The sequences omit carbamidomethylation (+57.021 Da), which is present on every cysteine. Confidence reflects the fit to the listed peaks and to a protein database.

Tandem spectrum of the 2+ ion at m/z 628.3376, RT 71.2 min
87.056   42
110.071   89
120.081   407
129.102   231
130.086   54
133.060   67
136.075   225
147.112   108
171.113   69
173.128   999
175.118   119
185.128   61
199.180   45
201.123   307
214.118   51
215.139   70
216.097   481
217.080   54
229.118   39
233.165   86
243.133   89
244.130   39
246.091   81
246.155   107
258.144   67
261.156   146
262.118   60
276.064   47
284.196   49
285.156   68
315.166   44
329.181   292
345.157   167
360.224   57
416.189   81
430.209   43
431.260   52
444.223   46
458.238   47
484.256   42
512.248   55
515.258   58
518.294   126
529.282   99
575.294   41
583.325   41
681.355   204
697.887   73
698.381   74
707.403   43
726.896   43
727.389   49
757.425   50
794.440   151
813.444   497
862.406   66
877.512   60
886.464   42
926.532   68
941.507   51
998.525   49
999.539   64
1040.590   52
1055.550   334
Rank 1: SLGGFLYSAVNK - confident, 99%
Molecular formula: C58H90N14O17 | Error: -0.2 ppm | Cleavages seen: 10 of 11 | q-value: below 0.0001 | Taxon: Nasonia vitripennis | Order not shown by the fragments: S1-L2
Assignments: 87.056 [imm. N], 120.081 [imm. F], 129.102 [y1-H2O], 130.086 [y1-NH3], 136.075 [imm. Y], 147.112 [y1], 171.113 [internal LG], 173.128 [a2], 201.123 [b2], 214.118 [internal VN], 244.130 [y2-NH3], 258.144 [b3], 261.156 [y2], 262.118 [internal GGF], 285.156 [internal AVN], 315.166 [b4], 360.224 [y3], 431.260 [y4], 444.223 [b5-H2O], 518.294 [y5], 681.355 [y6], 794.440 [y7], 941.507 [y8], 998.525 [y9], 1055.550 [y10]

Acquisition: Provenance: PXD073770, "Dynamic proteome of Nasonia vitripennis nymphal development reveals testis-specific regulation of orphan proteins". Sample organism: Nasonia vitripennis. The protein sample was treated with trypsin for digestion. Acquisition was done on Q Exactive HF.